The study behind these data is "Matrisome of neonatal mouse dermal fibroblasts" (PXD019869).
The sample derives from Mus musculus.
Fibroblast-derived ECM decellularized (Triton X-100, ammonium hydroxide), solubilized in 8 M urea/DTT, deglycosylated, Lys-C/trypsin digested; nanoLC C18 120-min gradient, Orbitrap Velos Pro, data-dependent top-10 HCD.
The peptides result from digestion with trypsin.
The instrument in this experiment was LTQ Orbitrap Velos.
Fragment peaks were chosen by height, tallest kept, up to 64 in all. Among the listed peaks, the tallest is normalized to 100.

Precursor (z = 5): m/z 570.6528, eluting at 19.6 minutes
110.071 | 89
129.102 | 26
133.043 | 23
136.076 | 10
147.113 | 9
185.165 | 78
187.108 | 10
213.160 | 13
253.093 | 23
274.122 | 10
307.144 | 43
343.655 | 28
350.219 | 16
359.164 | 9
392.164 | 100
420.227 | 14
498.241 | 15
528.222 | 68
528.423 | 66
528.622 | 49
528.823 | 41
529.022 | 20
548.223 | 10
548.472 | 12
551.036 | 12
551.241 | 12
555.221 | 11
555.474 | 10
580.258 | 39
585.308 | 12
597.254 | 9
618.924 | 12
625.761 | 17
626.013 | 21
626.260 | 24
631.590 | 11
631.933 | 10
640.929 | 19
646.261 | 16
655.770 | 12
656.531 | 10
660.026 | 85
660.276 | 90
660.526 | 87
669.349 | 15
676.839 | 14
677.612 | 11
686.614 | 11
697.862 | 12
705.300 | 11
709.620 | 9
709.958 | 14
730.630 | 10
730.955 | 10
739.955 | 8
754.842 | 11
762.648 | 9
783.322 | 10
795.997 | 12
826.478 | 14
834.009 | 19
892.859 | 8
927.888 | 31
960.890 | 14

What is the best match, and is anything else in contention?
VIHDVC[Carbamidomethyl]RN[Deamidated]GEC[Carbamidomethyl]VNDRGSYHC[Carbamidomethyl]IC[Carbamidomethyl]K
Confidence in the match: 0.95

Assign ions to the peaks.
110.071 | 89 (immonium H)
129.102 | 26 (y1-H2O)
133.043 | 23 (immonium C(cam))
136.076 | 10 (immonium Y)
147.113 | 9 (y1)
185.165 | 78 (a2)
187.108 | 10 (?)
213.160 | 13 (b2)
253.093 | 23 (?)
274.122 | 10 (?)
307.144 | 43 (y2)
343.655 | 28 (?)
350.219 | 16 (b3)
359.164 | 9 (y5++)
392.164 | 100 (?)
420.227 | 14 (y3)
498.241 | 15 (b8++)
528.222 | 68 (y21^5)
528.423 | 66 (y21^5 isotope)
528.622 | 49 (y21^5 2nd isotope)
528.823 | 41 (y21^5 3rd isotope)
529.022 | 20 (?)
548.223 | 10 (?)
548.472 | 12 (?)
551.036 | 12 (?)
551.241 | 12 (?)
555.221 | 11 (?)
555.474 | 10 (?)
580.258 | 39 (y4)
585.308 | 12 (?)
597.254 | 9 (?)
618.924 | 12 (y15+++)
625.761 | 17 (?)
626.013 | 21 (?)
626.260 | 24 (?)
631.590 | 11 (?)
631.933 | 10 (?)
640.929 | 19 (?)
646.261 | 16 (?)
655.770 | 12 (?)
656.531 | 10 (?)
660.026 | 85 (?)
660.276 | 90 (?)
660.526 | 87 (?)
669.349 | 15 (?)
676.839 | 14 (?)
677.612 | 11 (?)
686.614 | 11 (?)
697.862 | 12 (?)
705.300 | 11 (y11++)
709.620 | 9 (?)
709.958 | 14 (?)
730.630 | 10 (?)
730.955 | 10 (?)
739.955 | 8 (?)
754.842 | 11 (y12++)
762.648 | 9 (y18+++)
783.322 | 10 (?)
795.997 | 12 (?)
826.478 | 14 (?)
834.009 | 19 (y20+++)
892.859 | 8 (?)
927.888 | 31 (y15++)
960.890 | 14 (?)